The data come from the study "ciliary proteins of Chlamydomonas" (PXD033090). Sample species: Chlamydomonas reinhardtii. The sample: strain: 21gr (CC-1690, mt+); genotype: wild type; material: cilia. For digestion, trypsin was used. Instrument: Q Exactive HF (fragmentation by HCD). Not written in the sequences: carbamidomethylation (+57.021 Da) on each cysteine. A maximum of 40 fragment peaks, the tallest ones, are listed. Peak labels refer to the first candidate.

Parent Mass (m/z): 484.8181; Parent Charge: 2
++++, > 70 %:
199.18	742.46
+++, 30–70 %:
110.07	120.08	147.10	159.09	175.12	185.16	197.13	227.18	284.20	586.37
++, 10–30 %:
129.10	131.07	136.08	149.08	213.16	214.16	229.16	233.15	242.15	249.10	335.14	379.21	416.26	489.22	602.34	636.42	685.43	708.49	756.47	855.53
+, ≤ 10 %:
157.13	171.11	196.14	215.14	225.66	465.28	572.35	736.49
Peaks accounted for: y_1 +R at 175.12, y_4 +ALG at 416.26, y_6 +GL at 586.37, y_7 +V at 685.43, y_8 +G at 742.46, y_9 +L at 855.53, b_2 +LL at 227.18, b_3 +G at 284.20, a_2 at 199.18, internal LG at 171.11, internal GLA at 242.15
Sequence: LLGVGLALGR [0.99]
Monoisotopic mass: 967.6179 Da | Precursor mass error: +3.9 ppm | Species: Chlamydomonas reinhardtii | Neutral mass: 967.622 Da | Order not fixed by the main ion series: G5-L6, A7-G9